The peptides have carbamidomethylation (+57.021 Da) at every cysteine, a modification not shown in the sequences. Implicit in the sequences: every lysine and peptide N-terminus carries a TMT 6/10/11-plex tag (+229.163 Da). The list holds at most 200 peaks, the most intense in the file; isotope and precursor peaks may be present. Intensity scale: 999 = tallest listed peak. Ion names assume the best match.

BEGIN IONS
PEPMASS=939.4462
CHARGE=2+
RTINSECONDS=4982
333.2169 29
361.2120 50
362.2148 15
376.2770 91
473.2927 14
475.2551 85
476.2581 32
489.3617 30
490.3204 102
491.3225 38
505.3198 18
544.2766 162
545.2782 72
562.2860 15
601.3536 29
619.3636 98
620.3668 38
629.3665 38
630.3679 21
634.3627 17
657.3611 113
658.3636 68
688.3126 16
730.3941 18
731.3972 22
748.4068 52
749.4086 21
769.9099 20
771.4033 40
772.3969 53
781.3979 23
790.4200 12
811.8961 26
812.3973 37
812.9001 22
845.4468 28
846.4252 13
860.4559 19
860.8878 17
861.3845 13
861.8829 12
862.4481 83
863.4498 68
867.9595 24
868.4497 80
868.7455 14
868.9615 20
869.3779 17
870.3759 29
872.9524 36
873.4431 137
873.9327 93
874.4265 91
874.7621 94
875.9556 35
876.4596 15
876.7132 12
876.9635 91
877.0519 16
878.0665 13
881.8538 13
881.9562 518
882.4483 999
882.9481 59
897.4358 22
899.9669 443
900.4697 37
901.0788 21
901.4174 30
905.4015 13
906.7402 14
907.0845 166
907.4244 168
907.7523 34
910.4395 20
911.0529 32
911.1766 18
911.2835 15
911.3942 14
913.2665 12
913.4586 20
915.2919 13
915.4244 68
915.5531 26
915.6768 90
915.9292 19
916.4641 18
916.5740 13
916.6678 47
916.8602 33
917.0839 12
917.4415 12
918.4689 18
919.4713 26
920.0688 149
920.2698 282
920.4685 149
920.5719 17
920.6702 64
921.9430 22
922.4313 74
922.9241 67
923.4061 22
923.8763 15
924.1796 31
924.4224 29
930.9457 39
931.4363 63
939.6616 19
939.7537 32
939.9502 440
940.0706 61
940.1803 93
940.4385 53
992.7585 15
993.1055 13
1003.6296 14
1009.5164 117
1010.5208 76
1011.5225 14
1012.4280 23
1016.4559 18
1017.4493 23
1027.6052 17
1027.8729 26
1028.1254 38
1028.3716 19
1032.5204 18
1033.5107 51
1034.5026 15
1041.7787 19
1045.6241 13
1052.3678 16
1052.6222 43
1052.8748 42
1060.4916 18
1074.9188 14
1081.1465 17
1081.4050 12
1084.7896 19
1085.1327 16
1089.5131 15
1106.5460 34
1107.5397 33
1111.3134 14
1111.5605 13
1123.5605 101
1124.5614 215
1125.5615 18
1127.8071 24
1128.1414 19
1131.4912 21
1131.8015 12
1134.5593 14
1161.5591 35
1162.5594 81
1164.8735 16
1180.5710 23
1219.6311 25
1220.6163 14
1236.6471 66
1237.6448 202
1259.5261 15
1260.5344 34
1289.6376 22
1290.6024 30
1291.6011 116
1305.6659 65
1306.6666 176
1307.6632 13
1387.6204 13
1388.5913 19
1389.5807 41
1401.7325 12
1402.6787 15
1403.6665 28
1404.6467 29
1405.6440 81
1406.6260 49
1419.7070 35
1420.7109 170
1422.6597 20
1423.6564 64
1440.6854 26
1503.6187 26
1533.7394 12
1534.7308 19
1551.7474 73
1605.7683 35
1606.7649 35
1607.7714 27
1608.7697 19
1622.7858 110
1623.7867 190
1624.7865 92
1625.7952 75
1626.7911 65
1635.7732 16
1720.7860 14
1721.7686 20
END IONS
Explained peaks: 376.28 y1 | 490.32 y2 | 619.36 y3 | 748.41 y4 | 862.45 y5 | 1009.52 y6 | 1123.56 y7 | 562.29 y7++ | 1236.65 y8 | 361.21 b1 | 475.26 b2 | 869.38 b5 | 1016.46 b6 | 1259.53 b8 | 1388.59 b9 | 473.29 y2-NH3 | 601.35 y3-H2O | 730.39 y4-H2O | 1219.63 y8-NH3 | 1305.67 y9-H3PO4 | 1419.71 y10-H3PO4 | 544.28 b3-H3PO4 | 657.36 b4-H3PO4 | 771.40 b5-H3PO4 | 918.47 b6-H3PO4 | 1032.52 b7-H3PO4 | 1161.56 b8-H3PO4 | 1290.60 b9-H3PO4 | 1404.65 b10-H3PO4 | 333.22 a1 | 930.95 p-NH3++ | 362.21 b1 iso1 | 476.26 b2 iso1 | 491.32 y2 iso1 | 545.28 b3-H3PO4 iso1 | 620.37 y3 iso1 | 658.36 b4-H3PO4 iso1 | 749.41 y4 iso1 | 863.45 y5 iso1 | 1010.52 y6 iso1 | 1011.52 y6 iso2
Peptide: MNS(ph)INFNEENK
P(correct): 99%
Modified residues: phosphorylation on S3
Calculated mass: 1876.8796 Da
Mass error: -0.9 ppm
Share of listed intensity explained: 19%
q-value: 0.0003
From protein: histone acetyltransferase (PF3D7_0823300, Q8IB67)
Observed mass: 1876.878 Da

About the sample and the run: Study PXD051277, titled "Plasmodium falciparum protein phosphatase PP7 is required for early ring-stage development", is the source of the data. The sample was taken from Plasmodium falciparum 3D7. The sample: strain: 3D7 DiCre PP7-HA:loxP; material: schizonts (saponin-lysed parasite pellet); medium: RPMI 1640 with Albumax II in human erythrocytes; extract: SMOAC phosphopeptide enrichment, basic reversed-phase fractionation; tmt channels: vehicle (DMSO) vs rapamycin-induced PP7 disruption, 5 each; fraction: fraction 4. Peptides were generated by digestion with trypsin. Measured on Orbitrap Eclipse (CID).